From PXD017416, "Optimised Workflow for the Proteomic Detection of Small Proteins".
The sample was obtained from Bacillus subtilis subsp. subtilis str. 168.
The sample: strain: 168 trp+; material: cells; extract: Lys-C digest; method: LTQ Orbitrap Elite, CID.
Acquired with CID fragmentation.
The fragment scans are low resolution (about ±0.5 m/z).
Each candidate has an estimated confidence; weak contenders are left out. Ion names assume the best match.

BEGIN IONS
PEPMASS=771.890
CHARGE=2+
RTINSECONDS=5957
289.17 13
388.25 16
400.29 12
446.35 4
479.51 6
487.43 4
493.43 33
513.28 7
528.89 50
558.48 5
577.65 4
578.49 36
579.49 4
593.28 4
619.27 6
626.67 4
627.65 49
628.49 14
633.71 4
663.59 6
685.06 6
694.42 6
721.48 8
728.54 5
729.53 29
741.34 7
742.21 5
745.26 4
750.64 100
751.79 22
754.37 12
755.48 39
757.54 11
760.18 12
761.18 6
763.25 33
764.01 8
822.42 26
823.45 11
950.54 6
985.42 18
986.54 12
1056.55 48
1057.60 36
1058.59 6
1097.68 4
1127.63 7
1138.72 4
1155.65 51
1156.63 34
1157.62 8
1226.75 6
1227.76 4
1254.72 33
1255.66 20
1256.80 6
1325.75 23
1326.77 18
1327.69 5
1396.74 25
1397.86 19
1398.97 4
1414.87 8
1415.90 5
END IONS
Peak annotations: y3 +AAK = 289.17, y4 +V = 388.25, y5 +V = 487.43, y6 +A = 558.48, y7 +Y = 721.48, y9 +TQ = 950.54, y10 +F = 1097.68, y11²⁺ +R = 627.65, y12²⁺ +D = 685.06, b3 +[+43.0058]-MDR = 446.35, b4 +F = 593.28, b5 +T = 694.42, b6 +Q = 822.42, b7 +Y = 985.42, b7²⁺ = 493.43, b8 +A = 1056.55, b8²⁺ = 528.89, b9 +V = 1155.65, b9²⁺ = 578.49, b10 +V = 1254.72, b11 +A = 1325.75, b12 +A = 1396.74, b9-NH3 = 1138.72, a9 = 1127.63, a10 = 1226.75, prec-H2O²⁺ = 763.25, b6 iso1 = 823.45, b7 iso1 = 986.54, b8 iso1 = 1057.60, b9 iso1 = 1156.63, b10 iso1 = 1255.66, b11 iso1 = 1326.77, b12 iso1 = 1397.86
Proposed sequence: [+43.0058]-MDRFTQYAVVAAK - 0.75; something else - 0.25
Observed mass: 1541.765 Da